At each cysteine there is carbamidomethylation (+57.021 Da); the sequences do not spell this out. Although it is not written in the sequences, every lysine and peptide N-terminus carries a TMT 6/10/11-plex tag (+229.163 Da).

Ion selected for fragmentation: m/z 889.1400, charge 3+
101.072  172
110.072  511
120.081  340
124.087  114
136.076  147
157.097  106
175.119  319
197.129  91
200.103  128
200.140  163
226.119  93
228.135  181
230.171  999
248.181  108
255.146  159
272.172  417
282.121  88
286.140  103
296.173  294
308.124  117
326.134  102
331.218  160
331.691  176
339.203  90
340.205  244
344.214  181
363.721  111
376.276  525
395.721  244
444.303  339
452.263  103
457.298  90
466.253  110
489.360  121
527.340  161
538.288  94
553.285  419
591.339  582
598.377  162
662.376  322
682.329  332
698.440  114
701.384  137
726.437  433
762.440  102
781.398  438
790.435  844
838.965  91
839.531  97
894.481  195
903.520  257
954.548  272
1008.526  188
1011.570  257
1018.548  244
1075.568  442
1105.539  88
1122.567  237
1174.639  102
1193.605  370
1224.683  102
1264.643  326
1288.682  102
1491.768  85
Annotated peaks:
tag ion	230.171
b5	790.435
b3	591.339
H immonium	110.072
b8	1075.568
y7	781.398
b5-64	726.437
y5	553.285
y2	272.172
y11	1193.605
b2	444.303
y6	682.329
y12	1264.643
b4	662.376
y1	175.119
b7-64	954.548
b6	903.520
b8-64	1011.570
b7	1018.548
y10	1122.567
y8	894.481
y9	1008.526
int(NL)	228.135
Q immonium	101.072
int(NL-28)	200.140
b4-64	598.377
b3-64	527.340
b1	331.218
y2-17	255.146
int(AQ)	200.103
y4	466.253
int(GV)	157.097
int(IDG)	286.140
b10-64	1224.683
b9	1174.639
b10	1288.682
a5	762.440
y10-17	1105.539
int(SGH)	282.121
y14	1491.768
Suggested sequence: TLM(ox)AQIDGVNLAANNLVESGHPR, 0.99
Matched intensity: 74% | Backbone bonds with an ion: 21 of 22 | Precursor neutral mass: 2664.398 Da | Order not shown by the fragments: G20-H21

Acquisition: Organism(s): Mus musculus. Experimental condition: material: skeletal muscle. The proteins were cleaved with trypsin. What were the spectra measured on? Q Exactive HF.